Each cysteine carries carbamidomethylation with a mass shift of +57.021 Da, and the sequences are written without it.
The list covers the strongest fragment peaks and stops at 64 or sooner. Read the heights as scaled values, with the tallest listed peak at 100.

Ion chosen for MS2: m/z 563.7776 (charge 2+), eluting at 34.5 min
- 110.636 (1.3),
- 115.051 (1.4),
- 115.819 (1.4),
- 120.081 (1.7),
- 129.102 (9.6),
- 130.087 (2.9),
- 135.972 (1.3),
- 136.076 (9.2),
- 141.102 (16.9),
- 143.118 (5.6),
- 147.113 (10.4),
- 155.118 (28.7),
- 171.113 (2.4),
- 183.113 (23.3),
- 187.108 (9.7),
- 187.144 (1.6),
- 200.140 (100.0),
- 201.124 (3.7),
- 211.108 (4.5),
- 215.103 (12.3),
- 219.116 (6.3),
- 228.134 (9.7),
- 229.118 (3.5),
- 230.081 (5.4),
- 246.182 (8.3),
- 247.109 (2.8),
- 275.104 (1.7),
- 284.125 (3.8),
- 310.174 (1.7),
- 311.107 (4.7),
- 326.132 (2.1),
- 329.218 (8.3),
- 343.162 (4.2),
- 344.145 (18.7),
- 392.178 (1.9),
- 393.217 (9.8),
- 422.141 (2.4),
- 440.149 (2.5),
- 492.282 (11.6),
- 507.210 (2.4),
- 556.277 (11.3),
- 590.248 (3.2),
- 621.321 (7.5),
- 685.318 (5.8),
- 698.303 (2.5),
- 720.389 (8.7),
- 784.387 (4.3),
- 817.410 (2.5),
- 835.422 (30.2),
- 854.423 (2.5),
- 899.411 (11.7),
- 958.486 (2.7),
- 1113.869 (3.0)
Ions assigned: a2 (200.140) | y7-CH4SO (835.422) | DVE internal (344.145) | DV internal (215.103) | y7 (899.411) | y4-CH4SO (492.282) | y4 (556.277) | y1 (147.113) | y3 (393.217) | DV-CO internal (187.108) | b2 (228.134) | y1-H2O (129.102) | Y immonium (136.076) | y6-CH4SO (720.389) | y2 (246.182) | y3-CH4SO (329.218) | y5-CH4SO (621.321) | M(ox)V-CO internal (219.116) | y5 (685.318) | YM(ox) internal (311.107) | b2-NH3 (211.108) | y6 (784.387) | b3 (343.162) | ID-CO internal (201.124) | ID internal (229.118) | y1-NH3 (130.087) | M(ox)V internal (247.109) | EYM(ox) internal (440.149) | EYM(ox)-H2O internal (422.141) | DVEY internal (507.210) | b3-NH3 (326.132) | VEY internal (392.178)
ID: NIDVEYM(ox)VK (99%)
Chemical formula: C49H79N11O17S | Monoisotopic mass: 1125.5376 Da | Mass error: +2.7 ppm | Backbone bonds with an ion: 7 of 8 | Neutral mass: 1125.541 Da | Residues whose order the peaks leave open: N1-I2

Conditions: Recorded for this sample: organism: Treponema pedis; material: cell pellet. Proteolysis: trypsin. The instrument used was Q Exactive.